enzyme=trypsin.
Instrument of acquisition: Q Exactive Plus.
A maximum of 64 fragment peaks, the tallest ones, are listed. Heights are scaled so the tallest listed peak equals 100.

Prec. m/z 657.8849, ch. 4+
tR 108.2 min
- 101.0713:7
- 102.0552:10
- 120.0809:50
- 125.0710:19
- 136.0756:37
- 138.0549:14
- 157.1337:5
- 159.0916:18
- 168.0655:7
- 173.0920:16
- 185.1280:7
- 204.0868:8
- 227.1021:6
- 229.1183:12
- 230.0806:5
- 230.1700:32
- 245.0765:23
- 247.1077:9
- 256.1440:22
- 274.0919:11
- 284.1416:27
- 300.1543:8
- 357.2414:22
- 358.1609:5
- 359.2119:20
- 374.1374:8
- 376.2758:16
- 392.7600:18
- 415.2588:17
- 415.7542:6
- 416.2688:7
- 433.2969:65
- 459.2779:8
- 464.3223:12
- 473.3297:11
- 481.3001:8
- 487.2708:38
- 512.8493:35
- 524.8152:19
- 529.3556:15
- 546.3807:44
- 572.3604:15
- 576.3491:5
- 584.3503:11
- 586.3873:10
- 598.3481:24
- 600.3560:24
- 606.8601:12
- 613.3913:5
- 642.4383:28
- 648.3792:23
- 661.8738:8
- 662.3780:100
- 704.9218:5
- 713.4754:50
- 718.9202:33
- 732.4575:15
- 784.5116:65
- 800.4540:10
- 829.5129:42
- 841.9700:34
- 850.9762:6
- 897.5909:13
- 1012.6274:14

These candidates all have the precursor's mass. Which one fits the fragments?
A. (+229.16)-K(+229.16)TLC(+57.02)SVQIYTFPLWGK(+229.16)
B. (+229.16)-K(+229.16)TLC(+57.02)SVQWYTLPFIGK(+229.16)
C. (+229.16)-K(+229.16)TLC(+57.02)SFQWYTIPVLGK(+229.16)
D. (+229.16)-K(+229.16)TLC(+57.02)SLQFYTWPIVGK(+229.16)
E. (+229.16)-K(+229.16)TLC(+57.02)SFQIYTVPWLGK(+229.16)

Candidate E: (+229.16)-K(+229.16)TLC(+57.02)SFQIYTVPWLGK(+229.16). b and y ions with a match: 7 for A, 6 for B, 7 for C, 7 for D and 13 for E.

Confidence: very strong, 99%
Assigned peaks: imm Q = 101.0713 | imm F = 120.0809 | imm Y = 136.0756 | imm W = 159.0916 | cleaved tag = 230.1700 | PW-CO internal = 256.1440 | PW internal = 284.1416 | y1 = 376.2758 | y5(2+) = 415.2588 | y2-NH3 = 416.2688 | y2 = 433.2969 | b4(2+) = 481.3001 | b5(2+) = 524.8152 | y3-NH3 = 529.3556 | y3 = 546.3807 | b6(2+) = 598.3481 | b7(2+) = 662.3780 | b8(2+) = 718.9202 | y4 = 732.4575 | b9(2+) = 800.4540 | y5 = 829.5129 | b10-H2O(2+) = 841.9700 | b10(2+) = 850.9762